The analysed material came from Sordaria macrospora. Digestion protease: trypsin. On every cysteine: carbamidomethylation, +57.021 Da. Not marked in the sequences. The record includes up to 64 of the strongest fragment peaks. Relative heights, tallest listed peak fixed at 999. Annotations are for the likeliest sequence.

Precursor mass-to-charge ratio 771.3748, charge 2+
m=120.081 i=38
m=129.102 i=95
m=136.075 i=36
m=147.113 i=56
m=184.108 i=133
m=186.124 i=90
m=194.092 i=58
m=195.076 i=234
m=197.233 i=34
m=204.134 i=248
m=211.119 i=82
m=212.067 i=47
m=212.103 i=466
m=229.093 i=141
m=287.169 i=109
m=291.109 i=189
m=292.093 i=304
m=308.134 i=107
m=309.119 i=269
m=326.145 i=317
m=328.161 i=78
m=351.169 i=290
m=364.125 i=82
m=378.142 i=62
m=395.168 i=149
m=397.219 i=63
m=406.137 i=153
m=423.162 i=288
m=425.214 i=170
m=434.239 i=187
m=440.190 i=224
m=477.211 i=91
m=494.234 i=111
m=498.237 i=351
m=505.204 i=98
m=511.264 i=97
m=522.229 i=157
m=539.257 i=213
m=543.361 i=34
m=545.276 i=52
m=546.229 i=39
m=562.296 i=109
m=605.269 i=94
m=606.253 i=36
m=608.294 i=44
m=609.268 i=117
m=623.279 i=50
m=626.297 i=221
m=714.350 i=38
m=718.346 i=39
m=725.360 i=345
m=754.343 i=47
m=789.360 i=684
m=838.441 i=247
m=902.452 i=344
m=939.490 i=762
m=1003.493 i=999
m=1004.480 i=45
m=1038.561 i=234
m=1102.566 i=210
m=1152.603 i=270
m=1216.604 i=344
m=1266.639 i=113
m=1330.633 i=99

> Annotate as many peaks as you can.
147.113 y1, 204.134 y2, 351.169 y3, 498.237 y4, 626.297 y5, 789.360 y6, 902.452 y7, 1003.493 y8, 1102.566 y9, 1216.604 y10, 714.350 y12(2+), 212.103 b2, 326.145 b3, 440.190 b4, 539.257 b5, 129.102 y1-H2O, 186.124 y2-H2O, 287.169 y3-CH4SO, 434.239 y4-CH4SO, 562.296 y5-CH4SO, 609.268 y5-NH3, 725.360 y6-CH4SO, 838.441 y7-CH4SO, 939.490 y8-CH4SO, 1038.561 y9-CH4SO, 1152.603 y10-CH4SO, 1266.639 y11-CH4SO, 194.092 b2-H2O, 195.076 b2-NH3, 308.134 b3-H2O, 309.119 b3-NH3, 423.162 b4-NH3, 522.229 b5-NH3, 623.279 b6-NH3, 184.108 a2, 511.264 a5, 229.093 int NN, 328.161 int NNV, 425.214 int PNNV, 120.081 imm F, 136.075 imm Y

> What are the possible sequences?
#1 NPNNVTLYQFM(ox)GK (almost certain, 99%)

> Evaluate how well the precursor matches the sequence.
The mass error is +0.4 ppm, as the calculated m/z is 771.3745.